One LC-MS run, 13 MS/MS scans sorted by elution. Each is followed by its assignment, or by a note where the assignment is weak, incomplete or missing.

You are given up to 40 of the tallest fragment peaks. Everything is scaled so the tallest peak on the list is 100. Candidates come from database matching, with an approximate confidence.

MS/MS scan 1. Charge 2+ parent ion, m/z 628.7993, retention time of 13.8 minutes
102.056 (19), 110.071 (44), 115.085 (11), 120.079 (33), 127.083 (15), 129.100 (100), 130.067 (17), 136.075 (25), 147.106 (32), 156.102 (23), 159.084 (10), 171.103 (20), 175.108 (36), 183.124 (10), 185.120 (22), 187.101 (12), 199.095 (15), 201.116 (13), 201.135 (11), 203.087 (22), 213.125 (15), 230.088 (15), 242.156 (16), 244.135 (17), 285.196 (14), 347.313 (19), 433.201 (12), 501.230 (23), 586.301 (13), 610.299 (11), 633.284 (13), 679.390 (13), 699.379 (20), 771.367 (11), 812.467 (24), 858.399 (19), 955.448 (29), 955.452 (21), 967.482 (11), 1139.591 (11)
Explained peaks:
ion	m/z
y8	771.37
y9 +S	858.40
y10 +P	955.45
b2 +AM	203.09
imm. E	102.06
imm. H	110.07
Peptide: AMVPSGASTGIHE
Confidence: moderate, 80%
Alternative assignments: none close

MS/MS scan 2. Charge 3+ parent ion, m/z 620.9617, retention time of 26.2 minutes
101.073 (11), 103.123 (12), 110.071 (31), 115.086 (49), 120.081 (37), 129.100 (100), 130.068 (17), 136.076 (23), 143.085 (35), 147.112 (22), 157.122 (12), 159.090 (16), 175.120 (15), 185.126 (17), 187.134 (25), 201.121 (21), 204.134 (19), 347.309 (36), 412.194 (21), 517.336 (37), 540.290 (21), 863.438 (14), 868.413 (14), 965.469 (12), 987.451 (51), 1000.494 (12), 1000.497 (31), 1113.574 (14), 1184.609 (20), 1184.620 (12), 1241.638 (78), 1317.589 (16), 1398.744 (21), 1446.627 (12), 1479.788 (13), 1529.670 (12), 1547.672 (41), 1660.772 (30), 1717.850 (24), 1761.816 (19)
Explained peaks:
ion	m/z
y1 +K	147.11
y2 +G	204.13
y8	868.41
y9 +P	965.47
y13	1446.63
y14 +T	1547.67
y15 +I	1660.77
y16 +T	1761.82
b2 +VT	201.12
y14-H2O	1529.67
imm. Y	136.08
imm. W	159.09
Peptide: VTITESGWPSQGQTYGK + a sodium ion in place of a proton (+21.982 Da) (site open)
Confidence: strong, 90%
Alternative assignments: none close

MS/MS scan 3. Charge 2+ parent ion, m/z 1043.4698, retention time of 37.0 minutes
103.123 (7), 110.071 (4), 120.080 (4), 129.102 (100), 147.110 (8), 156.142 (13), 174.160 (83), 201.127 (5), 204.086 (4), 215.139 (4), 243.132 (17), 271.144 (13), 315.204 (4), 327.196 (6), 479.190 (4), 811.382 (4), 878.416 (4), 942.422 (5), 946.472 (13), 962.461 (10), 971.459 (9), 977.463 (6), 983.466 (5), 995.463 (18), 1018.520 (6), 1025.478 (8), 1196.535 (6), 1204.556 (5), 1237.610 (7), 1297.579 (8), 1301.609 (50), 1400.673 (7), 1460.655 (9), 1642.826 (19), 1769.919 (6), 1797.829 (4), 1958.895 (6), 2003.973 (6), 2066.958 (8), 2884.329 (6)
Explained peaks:
ion	m/z
y7	811.38
y9 +PS	995.46
y11 +SN	1196.54
y12 +T	1297.58
y13 +Y	1460.66
y1-H2O	129.10
y9-H2O	977.46
Peptide: YGYQLYTSNPSGNYSGWK as its M+1 isotope
Confidence: strong, 90%
Alternative assignments: none close
Theoretical neutral mass: 2083.9276 Da; Intensity explained: 29%; Bond coverage: 5 of 17

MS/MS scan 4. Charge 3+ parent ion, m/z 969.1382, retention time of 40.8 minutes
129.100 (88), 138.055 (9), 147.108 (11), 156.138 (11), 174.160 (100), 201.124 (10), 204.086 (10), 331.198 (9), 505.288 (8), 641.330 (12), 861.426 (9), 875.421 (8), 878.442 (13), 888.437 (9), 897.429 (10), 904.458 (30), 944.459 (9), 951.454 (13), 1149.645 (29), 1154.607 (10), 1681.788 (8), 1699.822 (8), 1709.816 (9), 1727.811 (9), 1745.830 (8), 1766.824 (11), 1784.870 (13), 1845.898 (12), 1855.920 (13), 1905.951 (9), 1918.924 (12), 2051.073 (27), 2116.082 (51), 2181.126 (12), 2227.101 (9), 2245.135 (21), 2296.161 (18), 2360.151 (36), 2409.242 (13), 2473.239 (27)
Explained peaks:
ion	m/z
y5	641.33
y14^2+	861.43
y16 +AI	1905.95
y18 +PI	2116.08
y19 +E	2245.14
y20 +D	2360.15
y21 +L	2473.24
y2-NH3	201.12
y16-H2O^2+	944.46
y19-CH4SO	2181.13
y19-H2O	2227.10
y20-CH4SO	2296.16
y21-CH4SO	2409.24
Peptide: AGSSELDEPIAIRPTSETVM[Oxidation]YPYYAK as its M+1 isotope
Confidence: moderate, 80%
Alternative assignments: AGSSELDEPIAIRP[Oxidation]TSETVMYPYYAK as its M+1 isotope [very weak, 5%]

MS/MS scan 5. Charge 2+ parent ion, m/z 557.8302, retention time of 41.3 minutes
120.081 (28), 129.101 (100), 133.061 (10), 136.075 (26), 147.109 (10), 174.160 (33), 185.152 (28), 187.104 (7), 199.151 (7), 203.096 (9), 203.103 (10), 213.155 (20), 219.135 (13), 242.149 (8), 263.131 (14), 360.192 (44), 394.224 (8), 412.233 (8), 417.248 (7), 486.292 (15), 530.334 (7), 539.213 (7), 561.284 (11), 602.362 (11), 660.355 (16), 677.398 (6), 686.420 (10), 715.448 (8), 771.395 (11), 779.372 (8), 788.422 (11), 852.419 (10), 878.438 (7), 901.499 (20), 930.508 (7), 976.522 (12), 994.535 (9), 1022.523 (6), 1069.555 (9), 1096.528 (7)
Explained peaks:
ion	m/z
y5	561.28
y6 +V	660.36
y7 +Q	788.42
y8 +L	901.50
y1-H2O	129.10
y7-NH3	771.40
Peptide: VLLQVLDEGK as its M+1 isotope
Confidence: strong, 90%
Alternative assignments: none close
Theoretical neutral mass: 1112.6441 Da; Intensity explained: 28%; Bond coverage: 4 of 9

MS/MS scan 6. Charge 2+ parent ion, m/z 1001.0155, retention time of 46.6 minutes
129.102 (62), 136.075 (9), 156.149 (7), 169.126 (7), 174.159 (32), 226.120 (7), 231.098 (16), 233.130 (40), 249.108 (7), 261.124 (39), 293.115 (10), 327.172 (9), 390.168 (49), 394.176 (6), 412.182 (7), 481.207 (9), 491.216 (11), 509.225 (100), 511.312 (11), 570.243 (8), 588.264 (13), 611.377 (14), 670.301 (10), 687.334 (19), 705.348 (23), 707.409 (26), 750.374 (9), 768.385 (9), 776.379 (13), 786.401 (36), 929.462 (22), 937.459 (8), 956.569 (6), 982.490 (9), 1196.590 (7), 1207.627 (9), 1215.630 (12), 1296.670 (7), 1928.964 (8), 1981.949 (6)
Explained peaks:
ion	m/z
y2 +ET	249.11
y4 +PY	509.23
y6 +PV	705.35
y7 +A	776.38
y11	1215.63
b7	687.33
b8 +V	786.40
b13	1296.67
y2-H2O	231.10
y4-H2O	491.22
b7-NH3	670.30
b8-H2O	768.39
b12-H2O	1207.63
PYE internal	390.17
imm. Y	136.08
Peptide: VVSTEGNVPQTLAPVPYET
Confidence: strong, 90%
Alternative assignments: none close
Theoretical neutral mass: 2000.0102 Da; Precursor mass error: +3.1 ppm; Intensity explained: 46%; Bond coverage: 6 of 18; Specificity: one end was not made by the enzyme

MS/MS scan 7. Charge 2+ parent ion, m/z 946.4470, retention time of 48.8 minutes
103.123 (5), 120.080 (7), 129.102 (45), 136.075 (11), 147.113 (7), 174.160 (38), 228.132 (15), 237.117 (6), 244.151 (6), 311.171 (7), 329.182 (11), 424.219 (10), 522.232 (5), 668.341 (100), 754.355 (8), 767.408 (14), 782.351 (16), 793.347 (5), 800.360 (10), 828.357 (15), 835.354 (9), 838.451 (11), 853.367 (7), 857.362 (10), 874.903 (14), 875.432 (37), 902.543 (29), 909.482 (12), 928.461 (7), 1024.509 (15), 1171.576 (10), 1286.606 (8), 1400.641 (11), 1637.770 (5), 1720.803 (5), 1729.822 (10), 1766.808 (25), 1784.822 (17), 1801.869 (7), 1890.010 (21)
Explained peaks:
ion	m/z
y1 +K	147.11
y4 +GGY	424.22
y6 +PF	668.34
y7 +V	767.41
y8 +A	838.45
y9 +A	909.48
y10 +D	1024.51
y11 +F	1171.58
y12 +D	1286.61
y13 +N	1400.64
y14^2+ +Y	782.35
b2 +IN	228.13
b3 +T	329.18
y1-H2O	129.10
b3-H2O	311.17
PFGGY internal	522.23
imm. F	120.08
imm. Y	136.08
Peptide: INTYNDFDAAVPFGGYK
Confidence: very strong, 99%
Alternative assignments: none close
Theoretical neutral mass: 1890.8788 Da; Precursor mass error: +0.3 ppm; Intensity explained: 51%; Bond coverage: 12 of 16; Specificity: one end was not made by the enzyme

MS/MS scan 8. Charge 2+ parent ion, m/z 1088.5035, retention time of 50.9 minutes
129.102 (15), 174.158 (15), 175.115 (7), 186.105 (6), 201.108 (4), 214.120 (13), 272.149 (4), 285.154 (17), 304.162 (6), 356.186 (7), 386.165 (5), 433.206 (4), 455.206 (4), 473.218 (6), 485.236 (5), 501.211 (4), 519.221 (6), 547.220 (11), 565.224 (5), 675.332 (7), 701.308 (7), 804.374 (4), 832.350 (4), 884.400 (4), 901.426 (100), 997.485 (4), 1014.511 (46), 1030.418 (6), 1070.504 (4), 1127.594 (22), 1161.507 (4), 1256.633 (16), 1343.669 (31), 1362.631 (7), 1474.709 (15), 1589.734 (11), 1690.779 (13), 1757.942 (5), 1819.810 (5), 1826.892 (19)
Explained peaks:
ion	m/z
y2 +ER	304.16
y3 +E	433.21
y5 +EI	675.33
y6 +E	804.37
y7 +P	901.43
y8 +L	1014.51
y9 +I	1127.59
y10 +E	1256.63
y11 +S	1343.67
y12 +M	1474.71
y13 +D	1589.73
y14 +T	1690.78
y15 +E	1819.81
b2 +VN	214.12
b3 +A	285.15
b5 +AE	485.24
b7 +TD	701.31
b8 +M	832.35
b11 +SEI	1161.51
y7-NH3	884.40
y8-NH3	997.49
b10-H2O	1030.42
NAAE internal	386.17
Peptide: VNAAETDMSEILPEEIEER as its M+1 isotope
Confidence: strong, 90%
Alternative assignments: none close
Theoretical neutral mass: 2174.0049 Da; Intensity explained: 73%; Bond coverage: 15 of 18

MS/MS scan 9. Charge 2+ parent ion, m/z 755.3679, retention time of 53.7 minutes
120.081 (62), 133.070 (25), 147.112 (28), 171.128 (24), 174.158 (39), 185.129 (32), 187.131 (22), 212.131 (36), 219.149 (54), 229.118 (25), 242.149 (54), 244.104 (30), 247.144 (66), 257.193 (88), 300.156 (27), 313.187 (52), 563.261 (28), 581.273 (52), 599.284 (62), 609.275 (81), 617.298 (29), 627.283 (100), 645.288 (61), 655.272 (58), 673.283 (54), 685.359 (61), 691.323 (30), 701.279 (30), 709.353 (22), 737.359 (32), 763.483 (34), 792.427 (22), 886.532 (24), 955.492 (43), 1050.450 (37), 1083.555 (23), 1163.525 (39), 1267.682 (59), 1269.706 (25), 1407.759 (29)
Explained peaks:
ion	m/z
y1 +K	147.11
y9	1050.45
y10 +L	1163.53
b2 +VF	247.14
b6-H2O	685.36
a2	219.15
imm. F	120.08
Peptide: VFVLDEADNMLDK as its M+1 isotope
Confidence: moderate, 75%
Alternative assignments: none close

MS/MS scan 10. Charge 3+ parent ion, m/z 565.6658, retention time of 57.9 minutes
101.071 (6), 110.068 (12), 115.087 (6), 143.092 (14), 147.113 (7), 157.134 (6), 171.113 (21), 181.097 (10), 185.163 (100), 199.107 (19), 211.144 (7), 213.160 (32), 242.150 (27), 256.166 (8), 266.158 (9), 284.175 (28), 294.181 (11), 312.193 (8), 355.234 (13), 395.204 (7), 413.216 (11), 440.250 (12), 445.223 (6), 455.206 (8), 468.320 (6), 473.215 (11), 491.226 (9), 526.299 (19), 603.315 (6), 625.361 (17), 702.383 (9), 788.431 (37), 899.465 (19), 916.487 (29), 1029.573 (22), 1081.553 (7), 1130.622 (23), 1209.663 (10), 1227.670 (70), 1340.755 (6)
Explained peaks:
ion	m/z
y1 +K	147.11
y2 +H	284.18
y3 +E	413.22
y4 +L	526.30
y5 +V	625.36
y6 +Y	788.43
y7 +Q	916.49
y8 +I	1029.57
y9 +T	1130.62
y10 +P	1227.67
y11 +L	1340.76
b2 +IV	213.16
b4 +AA	355.23
b5 +L	468.32
y3-H2O	395.20
y7-NH3	899.47
y10-H2O	1209.66
a2	185.16
VA internal	171.11
PT-H2O internal	181.10
PT internal	199.11
LP internal	211.14
IQ internal	242.15
AAL internal	256.17
LPT-H2O internal	294.18
LPT internal	312.19
PTIQ internal	440.25
PTIQY internal	603.32
PTIQYV internal	702.38
imm. Q	101.07
Peptide: IVAALPTIQYVLEHK
Confidence: very strong, 99%
Alternative assignments: none close
Theoretical neutral mass: 1693.9767 Da; Precursor mass error: -0.7 ppm; Intensity explained: 87%; Bond coverage: 12 of 14

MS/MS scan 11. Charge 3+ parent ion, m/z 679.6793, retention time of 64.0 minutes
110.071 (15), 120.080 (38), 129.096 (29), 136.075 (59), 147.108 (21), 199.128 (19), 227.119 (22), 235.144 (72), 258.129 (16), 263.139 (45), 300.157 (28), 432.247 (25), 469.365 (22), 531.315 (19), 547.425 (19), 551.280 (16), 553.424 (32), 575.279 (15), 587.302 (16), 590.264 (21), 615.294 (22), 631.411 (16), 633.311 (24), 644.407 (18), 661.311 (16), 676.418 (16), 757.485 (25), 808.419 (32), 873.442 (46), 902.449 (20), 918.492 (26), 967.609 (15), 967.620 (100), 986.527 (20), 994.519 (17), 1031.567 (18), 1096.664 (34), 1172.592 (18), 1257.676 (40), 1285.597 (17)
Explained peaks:
ion	m/z
y5	575.28
y8 +NAI	873.44
y9 +L	986.53
y11 +DA	1172.59
b6-NH3	661.31
Peptide: M[Oxidation]TRSSVLADALNAINNAEK as its M+3 isotope
Confidence: weak, 60%
Alternative assignments: none close

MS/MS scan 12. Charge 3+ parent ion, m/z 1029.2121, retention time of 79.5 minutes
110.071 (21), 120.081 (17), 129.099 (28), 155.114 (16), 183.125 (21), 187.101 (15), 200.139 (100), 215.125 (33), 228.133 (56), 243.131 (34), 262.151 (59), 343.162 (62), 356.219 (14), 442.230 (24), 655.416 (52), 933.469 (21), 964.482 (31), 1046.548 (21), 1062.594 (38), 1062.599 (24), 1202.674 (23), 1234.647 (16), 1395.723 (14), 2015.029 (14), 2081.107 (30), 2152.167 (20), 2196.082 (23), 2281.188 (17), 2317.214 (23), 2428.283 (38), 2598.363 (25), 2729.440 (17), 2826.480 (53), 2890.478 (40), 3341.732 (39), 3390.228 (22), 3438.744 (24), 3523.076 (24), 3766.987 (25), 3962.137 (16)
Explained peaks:
ion	m/z
y7	655.42
y20	2081.11
y21 +A	2152.17
y22 +E	2281.19
y23 +F	2428.28
y25 +GI	2598.36
y26 +M	2729.44
b2 +EL	243.13
b3 +L	356.22
b8	933.47
EKPS internal	442.23
imm. F	120.08
Peptide: ELLMGIFEAGFEKPSPIQEEAIPVAIAGK as its M+1 isotope
Confidence: moderate, 70%
Alternative assignments: none close

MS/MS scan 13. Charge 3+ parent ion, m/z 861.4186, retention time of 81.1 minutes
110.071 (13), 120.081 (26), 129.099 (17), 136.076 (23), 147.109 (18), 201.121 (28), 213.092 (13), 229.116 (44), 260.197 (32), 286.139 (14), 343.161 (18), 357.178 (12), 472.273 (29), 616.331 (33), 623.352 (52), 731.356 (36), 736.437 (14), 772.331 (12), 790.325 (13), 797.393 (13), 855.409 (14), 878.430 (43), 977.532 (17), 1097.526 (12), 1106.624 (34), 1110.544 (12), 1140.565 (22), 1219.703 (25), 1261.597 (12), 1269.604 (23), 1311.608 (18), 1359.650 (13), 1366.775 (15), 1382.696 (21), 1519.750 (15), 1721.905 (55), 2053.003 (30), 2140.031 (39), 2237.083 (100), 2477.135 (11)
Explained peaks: -
Peptide: not identified

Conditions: Digestion protease: trypsin.